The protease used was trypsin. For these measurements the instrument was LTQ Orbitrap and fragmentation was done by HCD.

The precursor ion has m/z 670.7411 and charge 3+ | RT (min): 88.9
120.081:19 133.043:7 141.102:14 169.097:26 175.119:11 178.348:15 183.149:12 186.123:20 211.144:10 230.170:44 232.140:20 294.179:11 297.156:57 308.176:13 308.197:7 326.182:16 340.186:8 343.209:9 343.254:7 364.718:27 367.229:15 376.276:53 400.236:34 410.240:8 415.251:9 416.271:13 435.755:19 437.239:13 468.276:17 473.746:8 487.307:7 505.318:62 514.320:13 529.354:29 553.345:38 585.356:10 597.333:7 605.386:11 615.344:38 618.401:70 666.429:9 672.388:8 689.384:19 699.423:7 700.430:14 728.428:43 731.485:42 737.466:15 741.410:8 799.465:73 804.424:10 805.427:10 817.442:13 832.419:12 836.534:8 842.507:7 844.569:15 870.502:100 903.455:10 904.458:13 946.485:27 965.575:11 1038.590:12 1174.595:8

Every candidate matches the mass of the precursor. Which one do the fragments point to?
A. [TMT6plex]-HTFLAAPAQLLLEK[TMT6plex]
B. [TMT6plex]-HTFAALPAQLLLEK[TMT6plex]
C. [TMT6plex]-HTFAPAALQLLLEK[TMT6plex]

(A)
The counts of b and y ions that match are 16 for A, 12 for B and 10 for C.

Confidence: very strong
Interpreted peaks:
imm F 120.081
int. AP-CO 141.102
int. AP 169.097
tag ion 230.170
int. PAQ 297.156
b3 2+ 308.176
b4 2+ 364.718
b1 367.229
y1 376.276
b5 2+ 400.236
int. PAQL 410.240
b6 2+ 435.755
b2 468.276
y2-H2O 487.307
y2 505.318
b3-H2O 597.333
b3 615.344
y3 618.401
a4 700.430
b4 728.428
y4 731.485
b5 799.465
a6 842.507
y5 844.569
b6 870.502
b8 1038.590